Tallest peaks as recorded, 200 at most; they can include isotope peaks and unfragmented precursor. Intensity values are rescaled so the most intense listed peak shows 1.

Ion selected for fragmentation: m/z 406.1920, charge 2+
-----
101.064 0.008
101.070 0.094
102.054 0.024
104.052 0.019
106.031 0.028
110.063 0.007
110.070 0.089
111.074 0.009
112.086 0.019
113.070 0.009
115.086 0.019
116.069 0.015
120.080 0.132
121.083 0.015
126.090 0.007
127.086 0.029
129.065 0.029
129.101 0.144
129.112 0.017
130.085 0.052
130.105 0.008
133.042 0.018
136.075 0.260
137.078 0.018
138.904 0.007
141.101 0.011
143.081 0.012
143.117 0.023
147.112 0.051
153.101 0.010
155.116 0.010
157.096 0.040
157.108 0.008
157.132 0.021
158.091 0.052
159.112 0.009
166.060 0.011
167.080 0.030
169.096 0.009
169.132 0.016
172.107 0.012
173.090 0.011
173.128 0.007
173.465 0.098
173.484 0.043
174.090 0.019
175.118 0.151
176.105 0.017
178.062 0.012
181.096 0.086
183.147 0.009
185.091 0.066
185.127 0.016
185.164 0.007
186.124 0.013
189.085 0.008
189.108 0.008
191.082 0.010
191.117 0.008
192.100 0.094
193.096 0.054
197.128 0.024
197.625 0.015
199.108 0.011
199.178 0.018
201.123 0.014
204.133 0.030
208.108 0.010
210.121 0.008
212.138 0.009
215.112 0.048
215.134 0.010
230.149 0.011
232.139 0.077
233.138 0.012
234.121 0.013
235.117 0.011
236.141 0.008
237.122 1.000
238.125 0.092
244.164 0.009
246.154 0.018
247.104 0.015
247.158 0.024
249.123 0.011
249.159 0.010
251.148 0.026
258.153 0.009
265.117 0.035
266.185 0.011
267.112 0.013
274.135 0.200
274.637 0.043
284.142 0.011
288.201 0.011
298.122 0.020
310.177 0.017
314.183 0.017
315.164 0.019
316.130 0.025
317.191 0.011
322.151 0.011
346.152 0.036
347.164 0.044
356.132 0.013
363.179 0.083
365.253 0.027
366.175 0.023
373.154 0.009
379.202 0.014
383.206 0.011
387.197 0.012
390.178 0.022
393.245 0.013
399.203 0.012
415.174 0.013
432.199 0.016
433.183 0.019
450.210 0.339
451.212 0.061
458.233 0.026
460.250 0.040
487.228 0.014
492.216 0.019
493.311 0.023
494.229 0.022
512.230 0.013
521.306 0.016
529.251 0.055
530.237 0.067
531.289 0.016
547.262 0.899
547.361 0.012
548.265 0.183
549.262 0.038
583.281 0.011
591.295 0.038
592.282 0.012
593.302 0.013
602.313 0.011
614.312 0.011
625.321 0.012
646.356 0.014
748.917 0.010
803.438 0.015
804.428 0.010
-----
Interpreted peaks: 175.118 (y1 +R) | 232.139 (y2 +G) | 363.179 (y3 +M) | 450.210 (y4 +S) | 547.262 (y5 +P) | 274.135 (y5^2) | 265.117 (b2 +TY) | 157.108 (y1-H2O) | 158.091 (y1-NH3) | 215.112 (y2-NH3) | 346.152 (y3-NH3) | 432.199 (y4-H2O) | 433.183 (y4-NH3) | 529.251 (y5-H2O) | 530.237 (y5-NH3) | 247.104 (b2-H2O) | 237.122 (a2) | 157.096 (int(PS-CO)) | 167.080 (int(PS-H2O)) | 185.091 (int(PS)) | 298.122 (int(PSM-H2O)) | 316.130 (int(PSM)) | 373.154 (int(PSMG)) | 104.052 (M immonium) | 112.086 (R-NH3 immonium) | 129.112 (R immonium) | 136.075 (Y immonium) | 137.078 (Y immonium iso1) | 238.125 (a2 iso1) | 274.637 (y5^2 iso1) | 451.212 (y4 iso1) | 548.265 (y5 iso1)
Putative IDs:
#1 TYPSMGR: 99%
PTMs: none | Chemical formula: C34H54N10O11S | Calculated mass: 810.3694 Da | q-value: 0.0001 | From protein: Synaptophysin 1 (ROHU_015057, A0A498NS18) | Species: Labeo rohita | Precursor neutral mass: 810.369 Da | Order taken from the database: T1-Y2

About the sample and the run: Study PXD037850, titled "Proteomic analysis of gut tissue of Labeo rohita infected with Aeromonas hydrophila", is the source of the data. The sample analysed here came from Labeo rohita. Sample details: material: intestine tissue; treatment: vehicle (PBS injection); time: 48 hours post infection. Protease used: trypsin. Run on Orbitrap Fusion, fragmented with HCD.